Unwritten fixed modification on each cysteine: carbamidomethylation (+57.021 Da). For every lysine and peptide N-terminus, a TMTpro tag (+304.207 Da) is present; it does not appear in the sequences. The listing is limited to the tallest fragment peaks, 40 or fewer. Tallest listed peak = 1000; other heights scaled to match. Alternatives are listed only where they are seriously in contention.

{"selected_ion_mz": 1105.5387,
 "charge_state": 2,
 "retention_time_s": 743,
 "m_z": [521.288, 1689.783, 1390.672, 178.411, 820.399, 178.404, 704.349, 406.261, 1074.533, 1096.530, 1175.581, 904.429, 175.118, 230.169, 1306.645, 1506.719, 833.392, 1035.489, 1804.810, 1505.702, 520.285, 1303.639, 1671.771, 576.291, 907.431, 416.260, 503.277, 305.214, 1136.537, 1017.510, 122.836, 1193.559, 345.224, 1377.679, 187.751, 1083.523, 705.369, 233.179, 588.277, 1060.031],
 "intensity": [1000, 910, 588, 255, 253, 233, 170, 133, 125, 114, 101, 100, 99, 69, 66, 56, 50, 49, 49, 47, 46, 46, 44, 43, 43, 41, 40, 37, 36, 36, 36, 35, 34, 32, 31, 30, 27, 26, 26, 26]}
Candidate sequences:
1) TDPSDSQTGLAEQCAGIR (prob. 99%)
Modifications: only the fixed ones; Chemical formula: C83[13C]7H149N25[15N]2O35S; Calculated mass: 2209.0606 Da; Error: +1.0 ppm; Explained intensity: 85%; Bonds covered: 15 of 17; Protein: Cyclin-dependent kinase inhibitor 1B (CDKN1B, P46527); Taxon: Homo sapiens
Explained peaks: {"175.118": "y1", "305.214": "intact tag", "345.224": "y3", "406.261": "b1", "416.260": "y4", "503.277": "b2-H2O", "521.288": "b2", "576.291": "y5", "704.349": "y6", "705.369": "b4", "820.399": "b5", "833.392": "y7", "904.429": "y8", "907.431": "b6", "1017.510": "y9", "1035.489": "b7", "1074.533": "y10", "1096.530": "prec-H2O²⁺", "1136.537": "b8", "1175.581": "y11", "1193.559": "b9", "1303.639": "y12", "1306.645": "b10", "1377.679": "b11", "1390.672": "y13", "1505.702": "y14", "1506.719": "b12", "1671.771": "y16-H2O", "1689.783": "y16", "1804.810": "y17"}

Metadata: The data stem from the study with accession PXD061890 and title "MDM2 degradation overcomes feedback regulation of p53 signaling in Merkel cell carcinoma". The sample was obtained from Homo sapiens. The protease used was trypsin. Instrument = Orbitrap Fusion Lumos; fragmentation = HCD.